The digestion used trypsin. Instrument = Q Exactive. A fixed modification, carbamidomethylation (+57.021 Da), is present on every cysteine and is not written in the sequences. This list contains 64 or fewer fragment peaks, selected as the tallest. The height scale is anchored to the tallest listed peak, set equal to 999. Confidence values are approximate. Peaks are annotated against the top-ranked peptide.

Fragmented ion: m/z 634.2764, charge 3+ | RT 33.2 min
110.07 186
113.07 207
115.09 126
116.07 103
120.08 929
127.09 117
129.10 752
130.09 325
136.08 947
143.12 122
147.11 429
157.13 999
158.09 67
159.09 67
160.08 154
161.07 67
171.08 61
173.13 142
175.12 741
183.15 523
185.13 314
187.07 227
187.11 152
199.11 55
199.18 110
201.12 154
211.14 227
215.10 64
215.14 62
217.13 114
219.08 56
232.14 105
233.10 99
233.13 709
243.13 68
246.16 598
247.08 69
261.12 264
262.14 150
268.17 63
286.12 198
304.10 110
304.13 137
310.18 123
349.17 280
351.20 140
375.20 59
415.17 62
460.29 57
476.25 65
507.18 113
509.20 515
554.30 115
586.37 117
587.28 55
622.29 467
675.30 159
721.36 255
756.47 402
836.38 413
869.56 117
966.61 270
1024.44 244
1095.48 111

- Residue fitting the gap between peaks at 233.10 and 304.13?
  Spacing 71.03 -> alanine (A), residue mass 71.04.

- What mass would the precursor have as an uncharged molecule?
  Result 1899.807 Da; calc: (m/z − 1.00728) × 3.

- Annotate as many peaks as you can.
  {"y1 +K": 147.11, "y2 +D": 262.14, "y3 +S": 349.17, "y4 +C": 509.20, "y5 +L": 622.29, "y6 +V": 721.36, "y7 +D": 836.38, "y9 +GM": 1024.44, "y10 +A": 1095.48, "b2 +MT": 233.10, "b3 +A": 304.13, "b6 +IEE": 675.30, "y1-H2O": 129.10, "y1-NH3": 130.09, "b3-H2O": 286.12, "int(GMD)": 304.10}

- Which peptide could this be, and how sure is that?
  #1 MTAIEEMAGMDVLCSDK - 0.99